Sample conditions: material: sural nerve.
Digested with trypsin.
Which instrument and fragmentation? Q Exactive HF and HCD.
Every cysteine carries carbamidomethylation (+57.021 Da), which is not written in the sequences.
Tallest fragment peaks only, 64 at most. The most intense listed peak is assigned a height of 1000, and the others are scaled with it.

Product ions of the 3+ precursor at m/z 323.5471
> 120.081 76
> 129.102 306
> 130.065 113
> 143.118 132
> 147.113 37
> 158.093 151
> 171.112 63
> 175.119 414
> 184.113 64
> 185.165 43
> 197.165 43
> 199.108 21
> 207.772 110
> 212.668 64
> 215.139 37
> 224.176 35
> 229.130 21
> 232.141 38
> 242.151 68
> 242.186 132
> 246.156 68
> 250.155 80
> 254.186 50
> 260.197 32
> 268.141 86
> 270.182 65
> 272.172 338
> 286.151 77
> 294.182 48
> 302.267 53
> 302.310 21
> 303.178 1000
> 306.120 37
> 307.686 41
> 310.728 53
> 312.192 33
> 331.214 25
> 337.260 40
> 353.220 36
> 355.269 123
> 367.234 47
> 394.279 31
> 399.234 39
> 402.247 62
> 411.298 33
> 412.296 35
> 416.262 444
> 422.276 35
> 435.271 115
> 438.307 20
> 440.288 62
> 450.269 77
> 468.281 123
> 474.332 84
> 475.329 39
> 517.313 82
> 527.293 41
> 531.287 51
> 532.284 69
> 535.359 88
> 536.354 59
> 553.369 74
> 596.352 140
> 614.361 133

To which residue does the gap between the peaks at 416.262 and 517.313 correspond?
The distance between the peaks is 101.051, which fits the residue mass of threonine (T), 101.048.

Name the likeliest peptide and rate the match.
1. LKLPTLGAR (98%)

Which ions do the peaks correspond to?
303.178  y3
416.262  y4
175.119  y1
158.093  y1-NH3
596.352  y6-H2O
614.361  y6
143.118  internal LG-CO
242.186  b2
355.269  b3
535.359  b5-H2O
517.313  y5
250.155  y5-H2O^2
286.151  y3-NH3
553.369  b5
246.156  y2
242.151  internal LGA
171.112  internal LG
440.288  internal KLPT
294.182  internal LPT-H2O
307.686  y6^2
337.260  b3-H2O
399.234  y4-NH3
215.139  internal TL
224.176  b2-H2O
312.192  internal LPT
199.108  internal PT
229.130  y2-NH3

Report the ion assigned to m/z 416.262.
mz=416.262; ion=y4; description=the last 4 residues (LGAR), charge 1+

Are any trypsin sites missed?
Missed cleavages: 1; C-terminal to K2.